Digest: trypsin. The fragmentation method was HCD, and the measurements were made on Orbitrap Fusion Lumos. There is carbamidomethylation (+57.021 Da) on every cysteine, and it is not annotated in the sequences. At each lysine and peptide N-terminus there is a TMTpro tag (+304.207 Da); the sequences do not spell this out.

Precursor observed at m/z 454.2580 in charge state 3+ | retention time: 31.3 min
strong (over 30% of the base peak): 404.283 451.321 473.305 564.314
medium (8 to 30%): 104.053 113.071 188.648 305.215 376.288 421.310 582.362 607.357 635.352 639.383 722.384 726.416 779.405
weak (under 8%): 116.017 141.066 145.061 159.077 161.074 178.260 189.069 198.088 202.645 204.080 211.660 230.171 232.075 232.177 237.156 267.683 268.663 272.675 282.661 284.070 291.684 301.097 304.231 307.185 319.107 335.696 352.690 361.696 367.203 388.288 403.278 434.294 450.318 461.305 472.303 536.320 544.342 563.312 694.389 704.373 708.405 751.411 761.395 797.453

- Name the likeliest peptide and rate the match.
  1. VCASGMK: secure

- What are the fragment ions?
  451.32 y(1) +K, 582.36 y(2) +M, 291.68 y(2)++, 639.38 y(3) +G, 726.42 y(4) +S, 797.45 y(5) +A, 404.28 b(1) +V, 564.31 b(2) +C, 635.35 b(3) +A, 722.38 b(4) +S, 779.41 b(5) +G, 434.29 y(1)-NH3, 708.41 y(4)-H2O, 704.37 b(4)-H2O, 761.40 b(5)-H2O, 376.29 a(1), 536.32 a(2), 607.36 a(3), 694.39 a(4), 751.41 a(5), 141.07 internal-AS-H2O, 145.06 internal-SG, 159.08 internal-AS, 161.07 internal-GM-CO, 189.07 internal-GM, 204.08 internal-CA-CO, 232.08 internal-CA, 301.10 internal-CAS-H2O, 319.11 internal-CAS, 104.05 imm M, 305.22 tag ion